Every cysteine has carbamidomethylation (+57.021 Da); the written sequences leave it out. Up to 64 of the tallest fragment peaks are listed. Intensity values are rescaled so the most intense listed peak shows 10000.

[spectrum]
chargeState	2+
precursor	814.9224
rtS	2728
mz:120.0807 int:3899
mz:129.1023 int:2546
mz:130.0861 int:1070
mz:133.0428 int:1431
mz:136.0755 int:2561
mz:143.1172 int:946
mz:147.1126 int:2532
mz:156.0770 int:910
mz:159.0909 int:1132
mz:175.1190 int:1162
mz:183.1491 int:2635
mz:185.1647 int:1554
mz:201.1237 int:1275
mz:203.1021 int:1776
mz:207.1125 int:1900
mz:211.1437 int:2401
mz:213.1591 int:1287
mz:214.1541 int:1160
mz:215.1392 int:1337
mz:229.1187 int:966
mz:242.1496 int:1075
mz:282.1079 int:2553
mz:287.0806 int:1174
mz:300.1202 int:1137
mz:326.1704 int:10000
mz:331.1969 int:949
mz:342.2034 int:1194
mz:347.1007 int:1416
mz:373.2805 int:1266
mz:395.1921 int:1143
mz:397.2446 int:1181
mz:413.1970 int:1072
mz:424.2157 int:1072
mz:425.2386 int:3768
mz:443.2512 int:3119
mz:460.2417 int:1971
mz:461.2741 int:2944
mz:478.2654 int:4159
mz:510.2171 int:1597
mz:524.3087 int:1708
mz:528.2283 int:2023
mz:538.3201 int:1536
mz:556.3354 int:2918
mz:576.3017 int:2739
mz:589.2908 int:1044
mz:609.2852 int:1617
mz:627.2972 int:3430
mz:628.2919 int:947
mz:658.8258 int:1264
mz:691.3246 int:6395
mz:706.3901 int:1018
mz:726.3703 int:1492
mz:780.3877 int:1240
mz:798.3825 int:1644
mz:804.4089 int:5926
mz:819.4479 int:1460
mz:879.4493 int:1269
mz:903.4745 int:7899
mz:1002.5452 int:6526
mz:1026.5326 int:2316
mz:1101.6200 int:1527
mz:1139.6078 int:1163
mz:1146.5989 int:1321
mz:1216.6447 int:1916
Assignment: DSPLDVVVIN[Deamidated]DTGGVK (99%)
Mods: deamidation on N10
Elemental formula: C70H117N17O27
Calculated mass: 1627.8305 Da
Precursor error: -0.1 ppm
Intensity explained: 53%
Neutral mass: 1627.830 Da
Residues the ladder does not order: D1-P3, T12-V15
Ions assigned: {"y(1) +K": 147.1126, "y(5)": 461.2741, "y(6) +D": 576.3017, "y(7) +N[Deamidated]": 691.3246, "y(8) +I": 804.4089, "y(9) +V": 903.4745, "y(10) +V": 1002.5452, "y(11) +V": 1101.6200, "y(12) +D": 1216.6447, "b(3) +DSP": 300.1202, "b(4) +L": 413.1970, "b(5) +D": 528.2283, "b(6) +V": 627.2972, "b(7) +V": 726.3703, "y(1)-18": 129.1023, "y(1)-17": 130.0861, "b(3)-18": 282.1079, "b(4)-18": 395.1921, "b(5)-18": 510.2171, "b(6)-18": 609.2852, "internal PLD": 326.1704, "internal PLDV": 425.2386, "internal PLDVV": 524.3087}

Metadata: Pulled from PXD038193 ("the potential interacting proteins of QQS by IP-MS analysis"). Sample origin: Arabidopsis thaliana. Sample conditions: material: anthers; time: flower stage 12-15; genotype: QQS overexpression (35S:QQS-GFP); extract: anti-GFP immunoprecipitation. Proteins were subjected to digestion with trypsin. The measurements used LTQ as the mass spectrometer and HCD for fragmentation.